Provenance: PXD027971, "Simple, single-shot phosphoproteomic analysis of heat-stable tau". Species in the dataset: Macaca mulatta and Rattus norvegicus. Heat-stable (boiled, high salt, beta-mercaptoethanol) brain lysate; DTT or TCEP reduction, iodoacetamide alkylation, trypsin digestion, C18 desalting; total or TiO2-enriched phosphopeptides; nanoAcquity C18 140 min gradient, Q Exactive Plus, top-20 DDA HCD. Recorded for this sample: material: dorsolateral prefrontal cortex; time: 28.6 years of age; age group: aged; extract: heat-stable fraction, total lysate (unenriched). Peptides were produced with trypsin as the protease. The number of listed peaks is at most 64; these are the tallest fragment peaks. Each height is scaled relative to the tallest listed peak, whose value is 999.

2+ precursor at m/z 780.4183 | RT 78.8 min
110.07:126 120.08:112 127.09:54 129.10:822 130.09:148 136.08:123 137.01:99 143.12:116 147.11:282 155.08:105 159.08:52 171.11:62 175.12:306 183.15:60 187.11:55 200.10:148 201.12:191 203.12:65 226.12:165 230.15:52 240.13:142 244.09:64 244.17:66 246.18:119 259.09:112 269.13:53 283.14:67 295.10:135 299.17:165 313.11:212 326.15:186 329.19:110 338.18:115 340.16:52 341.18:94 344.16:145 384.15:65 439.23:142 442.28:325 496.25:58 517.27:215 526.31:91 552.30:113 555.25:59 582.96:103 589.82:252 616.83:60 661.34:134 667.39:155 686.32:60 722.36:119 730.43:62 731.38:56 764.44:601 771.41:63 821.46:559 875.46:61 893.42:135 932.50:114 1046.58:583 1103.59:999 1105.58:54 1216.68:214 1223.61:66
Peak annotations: 1103.59 (y12) | 764.44 (y8) | 1046.58 (y11) | 821.46 (y9) | 442.28 (y4) | 175.12 (y1) | 1216.68 (y13) | 326.15 (b5-H2O) | 226.12 (internal-PQ) | 299.17 (internal-GALG) | 667.39 (y7) | 200.10 (internal-AGA) | 344.16 (b5) | 439.23 (b6-H2O) | 143.12 (internal-LG-CO) | 932.50 (y10-NH3) | 552.30 (y12 2+) | 155.08 (internal-GP) | 283.14 (internal-GPQ) | 771.41 (precursor-H2O 2+) | 171.11 (internal-LG) | 496.25 (b7-H2O) | 127.09 (internal-GP-CO) | 159.08 (internal-SA)
Possible identities:
#1 GSAGALGPQGPPGAPGIR, 90%
PTMs: none | Error: +0.3 ppm | Bond coverage: 8 of 17 | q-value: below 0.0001